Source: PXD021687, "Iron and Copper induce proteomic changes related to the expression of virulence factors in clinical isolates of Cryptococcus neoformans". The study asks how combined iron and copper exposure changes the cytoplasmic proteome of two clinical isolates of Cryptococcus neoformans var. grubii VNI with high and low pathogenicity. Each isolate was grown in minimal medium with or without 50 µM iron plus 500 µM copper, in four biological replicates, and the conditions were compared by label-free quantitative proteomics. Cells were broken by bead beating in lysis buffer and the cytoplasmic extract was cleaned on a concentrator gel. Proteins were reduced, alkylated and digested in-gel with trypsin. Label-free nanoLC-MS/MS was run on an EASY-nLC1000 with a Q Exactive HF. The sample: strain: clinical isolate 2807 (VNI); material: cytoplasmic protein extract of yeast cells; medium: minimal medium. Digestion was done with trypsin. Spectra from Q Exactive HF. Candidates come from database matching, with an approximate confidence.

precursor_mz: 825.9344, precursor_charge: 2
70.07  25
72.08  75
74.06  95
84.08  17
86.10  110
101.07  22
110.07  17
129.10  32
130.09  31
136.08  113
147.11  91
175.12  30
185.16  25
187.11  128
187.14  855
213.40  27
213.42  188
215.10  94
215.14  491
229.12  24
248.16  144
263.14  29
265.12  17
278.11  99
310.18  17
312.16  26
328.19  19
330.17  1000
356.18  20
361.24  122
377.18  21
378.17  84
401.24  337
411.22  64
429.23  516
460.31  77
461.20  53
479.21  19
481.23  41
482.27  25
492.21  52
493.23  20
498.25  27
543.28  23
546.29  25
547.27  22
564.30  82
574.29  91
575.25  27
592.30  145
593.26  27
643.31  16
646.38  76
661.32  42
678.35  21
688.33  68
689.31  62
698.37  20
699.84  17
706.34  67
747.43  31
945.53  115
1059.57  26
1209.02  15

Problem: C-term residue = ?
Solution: Lysine [K].

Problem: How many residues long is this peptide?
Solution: 15 residues long.

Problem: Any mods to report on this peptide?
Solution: No, nothing to report.

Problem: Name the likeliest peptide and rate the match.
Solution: TIDVYNPTTGEVLTK 0.99

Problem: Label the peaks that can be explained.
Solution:
ion	m/z
y1	147.11
y2	248.16
y3	361.24
y4	460.31
y6	646.38
y7	747.43
y9	945.53
y10	1059.57
b2	215.14
b3	330.17
b4	429.23
b5	592.30
b6	706.34
y1-18	129.10
y1-17	130.09
b3-18	312.16
b4-18	411.22
b5-18	574.29
b6-18	688.33
b6-17	689.31
a1	74.06
a2	187.14
a4	401.24
a5	564.30
a6	678.35
internal DV-28	187.11
internal DV	215.10
internal ID	229.12
internal VY	263.14
internal YN	278.11
internal IDV	328.19
internal VYN	377.18
internal DVY	378.17
internal DVYN	492.21
P immonium	70.07
V immonium	72.08
K-17 immonium	84.08
L/I immonium	86.10
Y immonium	136.08